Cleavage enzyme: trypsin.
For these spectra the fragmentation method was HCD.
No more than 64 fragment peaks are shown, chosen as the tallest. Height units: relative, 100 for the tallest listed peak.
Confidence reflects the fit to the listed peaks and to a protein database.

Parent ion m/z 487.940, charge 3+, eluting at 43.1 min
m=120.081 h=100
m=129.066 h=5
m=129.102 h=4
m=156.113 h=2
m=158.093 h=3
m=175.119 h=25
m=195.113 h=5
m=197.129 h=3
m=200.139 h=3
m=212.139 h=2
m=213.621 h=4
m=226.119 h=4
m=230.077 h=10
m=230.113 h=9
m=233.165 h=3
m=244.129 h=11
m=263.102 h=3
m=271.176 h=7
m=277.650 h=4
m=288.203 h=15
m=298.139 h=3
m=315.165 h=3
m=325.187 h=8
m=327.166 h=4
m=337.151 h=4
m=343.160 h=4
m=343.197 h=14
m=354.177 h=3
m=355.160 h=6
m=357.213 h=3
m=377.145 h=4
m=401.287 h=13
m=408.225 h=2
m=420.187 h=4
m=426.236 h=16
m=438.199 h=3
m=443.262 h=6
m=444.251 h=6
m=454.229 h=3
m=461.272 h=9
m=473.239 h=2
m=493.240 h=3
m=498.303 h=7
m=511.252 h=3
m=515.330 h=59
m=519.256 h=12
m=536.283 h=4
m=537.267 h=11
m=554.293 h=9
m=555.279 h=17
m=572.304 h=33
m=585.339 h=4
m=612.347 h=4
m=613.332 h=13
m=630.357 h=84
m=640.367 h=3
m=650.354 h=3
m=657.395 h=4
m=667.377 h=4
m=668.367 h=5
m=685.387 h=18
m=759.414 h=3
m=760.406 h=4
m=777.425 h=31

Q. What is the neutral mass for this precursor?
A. Subtract 1.00728 from the m/z and multiply the result by 3: 1460.798 Da.

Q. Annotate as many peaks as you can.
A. 120.081 imm. F | 158.093 y1-NH3 | 175.119 y1 | 213.621 b4-H2O(2+) | 226.119 b2-H2O | 230.077 int. N(deam)N | 230.113 int. TQ | 244.129 b2 | 263.102 int. FN(deam) | 271.176 y2-NH3 | 277.650 b5-H2O(2+) | 288.203 y2 | 325.187 b3-H2O | 343.160 int. N(deam)NI | 343.197 b3 | 377.145 int. FN(deam)N | 401.287 y3 | 426.236 b4-H2O | 498.303 y4-NH3 | 515.330 y4 | 554.293 b5-H2O | 555.279 b5-NH3 | 572.304 b5 | 613.332 y5-NH3 | 630.357 y5 | 657.395 a6 | 667.377 b6-H2O | 668.367 b6-NH3 | 685.387 b6 | 760.406 y6-NH3 | 777.425 y6

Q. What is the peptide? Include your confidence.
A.
#1 KDVTQIFN(deam)NILR, probability 0.98

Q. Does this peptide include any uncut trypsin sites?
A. It contains 1, located after K1.